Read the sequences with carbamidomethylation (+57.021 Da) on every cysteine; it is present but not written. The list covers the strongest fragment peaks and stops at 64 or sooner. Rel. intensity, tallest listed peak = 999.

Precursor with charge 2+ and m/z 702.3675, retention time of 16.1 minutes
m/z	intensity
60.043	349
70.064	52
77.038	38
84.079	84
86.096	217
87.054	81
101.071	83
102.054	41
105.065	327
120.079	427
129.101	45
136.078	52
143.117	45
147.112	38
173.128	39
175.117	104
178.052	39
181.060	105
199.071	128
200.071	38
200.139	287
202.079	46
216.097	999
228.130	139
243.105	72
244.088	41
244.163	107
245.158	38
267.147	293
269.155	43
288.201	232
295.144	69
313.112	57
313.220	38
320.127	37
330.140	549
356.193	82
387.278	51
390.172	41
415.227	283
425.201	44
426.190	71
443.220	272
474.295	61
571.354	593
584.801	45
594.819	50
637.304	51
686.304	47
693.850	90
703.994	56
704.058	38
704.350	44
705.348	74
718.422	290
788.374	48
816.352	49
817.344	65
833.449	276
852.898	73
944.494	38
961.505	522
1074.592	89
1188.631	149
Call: SQNIQDFPSVLR [very strong, 99%]
Modified residues: none
Monoisotopic mass: 1402.7205 Da
Bonds covered: 9 of 11
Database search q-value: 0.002
Precursor neutral mass: 1402.720 Da
Termini: one end was not made by the enzyme
Ion assignments:
60.043	349	a1
70.064	52	immonium P
77.038	38	unassigned
84.079	84	unassigned
86.096	217	immonium L/I
87.054	81	immonium N
101.071	83	immonium Q
102.054	41	unassigned
105.065	327	unassigned
120.079	427	immonium F
129.101	45	unassigned
136.078	52	unassigned
143.117	45	unassigned
147.112	38	unassigned
173.128	39	unassigned
175.117	104	y1
178.052	39	unassigned
181.060	105	unassigned
199.071	128	b2-NH3
200.071	38	unassigned
200.139	287	unassigned
202.079	46	unassigned
216.097	999	b2
228.130	139	unassigned
243.105	72	unassigned
244.088	41	unassigned
244.163	107	unassigned
245.158	38	unassigned
267.147	293	unassigned
269.155	43	unassigned
288.201	232	y2
295.144	69	unassigned
313.112	57	b3-NH3
313.220	38	unassigned
320.127	37	unassigned
330.140	549	b3
356.193	82	QNI internal
387.278	51	unassigned
390.172	41	unassigned
415.227	283	a4
425.201	44	unassigned
426.190	71	b4-NH3
443.220	272	b4
474.295	61	y4
571.354	593	y5
584.801	45	unassigned
594.819	50	y10(2+)
637.304	51	unassigned
686.304	47	b6
693.850	90	p-NH3(2+)
703.994	56	unassigned
704.058	38	unassigned
704.350	44	unassigned
705.348	74	unassigned
718.422	290	y6
788.374	48	unassigned
816.352	49	b7-NH3
817.344	65	unassigned
833.449	276	y7
852.898	73	unassigned
944.494	38	unassigned
961.505	522	y8
1074.592	89	y9
1188.631	149	y10

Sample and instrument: The biological material was derived from Sus scrofa domesticus. Conditions of this sample: strain: Large White x Landrace crossbred sows; time: day 6 after onset of estrus or insemination; method: Agilent 6550 Q-TOF, reversed-phase C18, positive ESI, auto MS/MS. Protease used: trypsin. Fragmentation by CID.